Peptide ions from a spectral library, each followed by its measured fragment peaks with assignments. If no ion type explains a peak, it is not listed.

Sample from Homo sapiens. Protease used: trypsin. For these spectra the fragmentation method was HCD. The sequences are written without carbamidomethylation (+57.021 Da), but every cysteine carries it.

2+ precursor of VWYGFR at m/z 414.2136
(120.081, 0.07) (imm F)
(136.076, 0.03) (imm Y)
(158.093, 0.04) (y1-17)
(159.092, 0.09) (imm W)
(175.119, 0.13) (y1)
(177.102, 0.02) (internal GF-28)
(205.097, 0.01) (internal GF)
(221.092, 0.02) (internal YG)
(258.160, 0.25) (a2)
(286.155, 0.13) (b2)
(305.160, 0.05) (y2-17)
(322.187, 0.02) (y2)
(356.166, 0.04) (y5-17^2)
(362.184, 0.05) (y3-17)
(368.160, 0.01) (internal YGF)
(379.208, 0.17) (y3)
(524.262, 0.02) (y4-18)
(525.246, 0.11) (y4-17)
(542.272, 1.00) (y4)
(711.323, 0.01) (y5-17)
(728.351, 0.20) (y5)
Estimated confidence: 0.99

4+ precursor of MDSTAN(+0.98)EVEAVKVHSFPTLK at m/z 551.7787
(102.055, 0.41) (imm E)
(104.053, 0.77) (imm M)
(110.071, 0.42) (imm H)
(120.081, 0.59) (imm F)
(129.102, 1.00) (y1-18)
(130.086, 0.31) (y1-17)
(147.112, 0.57) (y1)
(219.079, 0.21) (a2)
(247.074, 0.35) (b2)
(260.196, 0.39) (y2)
(300.155, 0.14) (internal VEA)
(458.296, 0.23) (y4)
(528.812, 0.11) (y9^2)
(578.348, 0.11) (y10^2)
(613.867, 0.22) (y11^2)
(669.377, 0.10) (y12-18^2)
(678.387, 0.38) (y12^2)
(692.397, 0.11) (y6)
(727.921, 0.24) (y13^2)
(829.455, 0.17) (y7)
(841.441, 0.27) (y15-17^2)
(849.955, 0.24) (y15^2)
(885.474, 0.20) (y16^2)
(928.522, 0.13) (y8)
Estimated confidence: 0.99

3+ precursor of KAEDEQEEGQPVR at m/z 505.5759
(158.093, 0.02) (y1-17)
(169.134, 0.04) (internal PV-28)
(173.092, 0.03) (internal AE-28)
(175.119, 0.19) (y1)
(186.088, 0.12) (internal GQ)
(186.124, 0.11) (y3^2)
(197.129, 0.02) (internal PV)
(200.140, 0.04) (b2)
(201.088, 0.03) (internal AE)
(240.098, 0.04) (internal EQ-18)
(241.082, 0.14) (internal EE-18)
(245.078, 0.04) (internal ED)
(257.162, 0.01) (y2-17)
(258.109, 0.05) (internal EQ)
(259.093, 0.05) (internal EE)
(274.188, 0.05) (y2)
(297.120, 0.06) (internal EGQ-18)
(311.172, 0.05) (b3-18)
(315.132, 0.03) (internal EGQ)
(329.182, 0.13) (b3)
(351.160, 0.02) (b6^2)
(353.230, 0.03) (y3-18)
(354.214, 0.10) (y3-17)
(369.141, 0.02) (internal EQE-18)
(371.241, 1.00) (y3)
(373.138, 0.02) (internal DEQ)
(387.151, 0.02) (internal EQE)
(407.170, 0.01) (b7-17^2)
(415.682, 0.03) (b7^2)
(444.211, 0.16) (b4)
(445.157, 0.02) (internal AEDE)
(462.732, 0.02) (y8-18^2)
(480.201, 0.02) (b8^2)
(481.287, 0.03) (y4-18)
(482.272, 0.05) (y4-17)
(499.295, 0.11) (y4)
(502.180, 0.03) (internal EDEQ)
(527.252, 0.02) (y9-18^2)
(539.295, 0.07) (y5-17)
(545.257, 0.02) (a5)
(555.243, 0.06) (b5-18)
(556.322, 0.77) (y5)
(573.254, 0.18) (b5)
(667.358, 0.07) (y6-18)
(683.300, 0.05) (b6-18)
(684.288, 0.09) (b6-17)
(685.366, 0.37) (y6)
(701.312, 0.24) (b6)
(796.402, 0.04) (y7-18)
(802.359, 0.02) (a7)
(812.345, 0.04) (b7-18)
(813.332, 0.08) (b7-17)
(814.412, 0.19) (y7)
(830.353, 0.23) (b7)
(941.388, 0.03) (b8-18)
(959.393, 0.06) (b8)
(998.410, 0.02) (b9-18)
(999.392, 0.03) (b9-17)
(1016.413, 0.04) (b9)
(1144.473, 0.02) (b10)
Estimated confidence: 0.99

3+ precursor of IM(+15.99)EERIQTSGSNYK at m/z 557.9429
(129.104, 0.14) (y1-18)
(130.088, 0.09) (y1-17)
(136.077, 0.17) (imm Y)
(147.114, 0.15) (y1)
(197.130, 0.09) (b2-64)
(261.129, 0.11) (b2)
(277.088, 0.02) (internal M(+15.99)E)
(292.169, 0.02) (y2-18)
(310.179, 0.14) (y2)
(326.174, 0.02) (b3-64)
(338.163, 0.04) (b5^2)
(407.196, 0.02) (y3-17)
(415.199, 0.02) (internal EER)
(424.224, 0.04) (y3)
(458.736, 0.04) (b7^2)
(493.242, 0.03) (y4-18)
(511.255, 0.02) (y4)
(520.248, 0.03) (y13^3)
(520.585, 0.03) (y13^3 13C)
(536.611, 0.31) (p-64^3)
(551.940, 0.03) (p-18^3)
(552.273, 0.04) (p-17^3)
(568.277, 0.10) (y5)
(577.309, 0.08) (y10^2)
(632.828, 0.03) (y11-18^2)
(633.316, 0.03) (y11-17^2)
(641.829, 0.23) (y11^2)
(655.310, 0.13) (y6)
(675.320, 0.05) (b5)
(697.344, 0.13) (y12-18^2)
(697.846, 0.17) (y12-18^2 13C)
(706.351, 1.00) (y12^2)
(738.351, 0.02) (y7-18)
(747.870, 0.38) (y13-64^2)
(756.357, 0.14) (y7)
(763.355, 0.02) (b13^2)
(770.864, 0.08) (y13-18^2)
(771.362, 0.12) (y13-18^2 13C)
(779.869, 0.97) (y13^2)
(788.401, 0.03) (b6)
(867.396, 0.03) (y8-17)
(884.424, 0.04) (y8)
(916.464, 0.03) (b7)
(997.497, 0.02) (y9)
Estimated confidence: 0.99

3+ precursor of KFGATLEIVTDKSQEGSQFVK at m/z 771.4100
(101.071, 0.08) (imm Q)
(101.108, 0.03) (a1)
(102.056, 0.06) (imm E)
(120.081, 0.37) (imm F)
(129.102, 1.00) (y1-18)
(130.086, 0.17) (y1-17)
(147.113, 0.23) (y1)
(158.092, 0.02) (b3-18^2)
(197.129, 0.03) (y3^2)
(212.103, 0.06) (internal GAT-18)
(228.171, 0.03) (y2-18)
(230.113, 0.05) (internal GAT)
(246.180, 0.06) (y2)
(273.120, 0.04) (internal GSQ)
(276.134, 0.03) (internal FGA)
(344.183, 0.05) (internal TLE)
(374.205, 0.02) (b7^2)
(393.250, 0.07) (y3)
(404.226, 0.02) (b4)
(444.246, 0.02) (internal VTDK)
(569.303, 0.02) (y10^2)
(608.344, 0.03) (y5)
(618.367, 0.06) (b6)
(665.366, 0.10) (y6)
(729.391, 0.02) (b7-18)
(747.408, 0.13) (b7)
(776.391, 0.02) (y7-18)
(783.407, 0.03) (y14^2)
(794.406, 0.06) (y7)
(839.406, 0.02) (y15-17^2)
(842.491, 0.02) (b8-18)
(860.489, 0.10) (b8)
(904.451, 0.02) (y8-18)
(905.438, 0.06) (y8-17)
(922.453, 0.03) (y8)
(959.569, 0.05) (b9)
(991.492, 0.02) (y9-18)
(1009.496, 0.16) (y9)
(1025.500, 0.03) (b19-17^2)
(1137.582, 0.04) (y10)
(1252.620, 0.02) (y11)
(1353.664, 0.07) (y12)
(1452.722, 0.03) (y13)
Estimated confidence: 0.98